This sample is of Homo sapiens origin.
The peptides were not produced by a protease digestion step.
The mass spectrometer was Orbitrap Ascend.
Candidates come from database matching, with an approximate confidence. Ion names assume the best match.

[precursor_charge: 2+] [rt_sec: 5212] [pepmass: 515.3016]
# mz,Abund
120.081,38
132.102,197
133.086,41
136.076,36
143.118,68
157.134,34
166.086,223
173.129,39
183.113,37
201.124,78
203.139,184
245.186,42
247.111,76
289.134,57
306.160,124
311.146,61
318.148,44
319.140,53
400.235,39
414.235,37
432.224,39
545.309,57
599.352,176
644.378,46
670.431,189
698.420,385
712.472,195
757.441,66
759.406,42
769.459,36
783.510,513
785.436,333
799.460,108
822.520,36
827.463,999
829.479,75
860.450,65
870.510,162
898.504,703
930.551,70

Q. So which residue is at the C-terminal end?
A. Leucine or isoleucine, written L/I.

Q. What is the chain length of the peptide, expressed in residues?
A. 9 residues in total.

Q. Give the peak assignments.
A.
- y1 +L, 132.102
- y2 +A, 203.139
- y7, 829.479
- b2 +TV, 201.124
- b5 +REL, 599.352
- b6 +V, 698.420
- b7 +E, 827.463
- b7^2, 414.235
- b8 +A, 898.504
- b2-H2O, 183.113
- a2, 173.129
- a8, 870.510

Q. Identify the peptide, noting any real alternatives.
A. TVRELVEAL
Match probability: 0.99

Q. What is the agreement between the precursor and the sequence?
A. From the calculated m/z, 515.3006, an error of +2.0 ppm follows.

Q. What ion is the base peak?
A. The m/z 827.463 peak is b7, meaning the first 7 residues (TVRELVE), charge 1+.